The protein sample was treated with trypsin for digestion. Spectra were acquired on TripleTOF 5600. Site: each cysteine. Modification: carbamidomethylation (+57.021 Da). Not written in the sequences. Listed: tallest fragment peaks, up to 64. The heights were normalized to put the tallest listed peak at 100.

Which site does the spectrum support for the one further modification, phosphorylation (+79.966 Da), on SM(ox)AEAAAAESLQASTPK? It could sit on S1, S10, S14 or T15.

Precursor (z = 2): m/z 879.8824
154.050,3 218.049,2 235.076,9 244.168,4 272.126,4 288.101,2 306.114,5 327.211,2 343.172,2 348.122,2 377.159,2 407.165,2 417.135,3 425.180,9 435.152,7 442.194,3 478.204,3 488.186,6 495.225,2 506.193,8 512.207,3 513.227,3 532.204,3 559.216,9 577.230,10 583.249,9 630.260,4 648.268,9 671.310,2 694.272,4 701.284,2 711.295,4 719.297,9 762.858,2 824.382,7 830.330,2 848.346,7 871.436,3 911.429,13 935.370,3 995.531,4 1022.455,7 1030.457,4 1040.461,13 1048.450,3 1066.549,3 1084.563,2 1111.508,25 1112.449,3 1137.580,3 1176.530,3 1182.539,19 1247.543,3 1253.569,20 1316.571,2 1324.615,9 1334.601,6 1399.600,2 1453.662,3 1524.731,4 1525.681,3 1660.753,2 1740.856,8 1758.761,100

On the basis of y3 at 425.180 and b14 at 1334.601, the site that fits is T15, not S14. A fit to y3 at 425.180, y7 at 824.382 and b14 at 1334.601 is obtained with T15 and not with S10. With the modification on T15 there is a fit to y10 at 1111.508, y11 at 1182.539 and y12 at 1253.569; with it on S1 there is not. The position is T15, as in SM(ox)AEAAAAESLQAST(ph)PK.

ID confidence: 0.98
Assigned peaks: b2 at 235.076, y2 at 244.168, internal AEA at 272.126, b3-H2O at 288.101, b3 at 306.114, internal M(ox)AE at 348.122, y3-H2O at 407.165, y3 at 425.180, b4 at 435.152, b5-CH4SO at 442.194, b5-H2O at 488.186, b5 at 506.193, y4 at 512.207, b6-CH4SO at 513.227, b6-H2O at 559.216, b6 at 577.230, y5 at 583.249, b7-H2O at 630.260, b7 at 648.268, y6-NH3 at 694.272, b8-H2O at 701.284, y6 at 711.295, b8 at 719.297, y15++ at 762.858, y7 at 824.382, b9-H2O at 830.330, b9 at 848.346, y8 at 911.429, b10 at 935.370, y9-H2O at 1022.455, b11-H2O at 1030.457, y9 at 1040.461, b11 at 1048.450, y11-H3PO4 at 1084.563, y10 at 1111.508, b12 at 1176.530, y11 at 1182.539, b13 at 1247.543, y12 at 1253.569, b14-H2O at 1316.571, y13 at 1324.615, b14 at 1334.601, y14 at 1453.662, precursor at 1758.761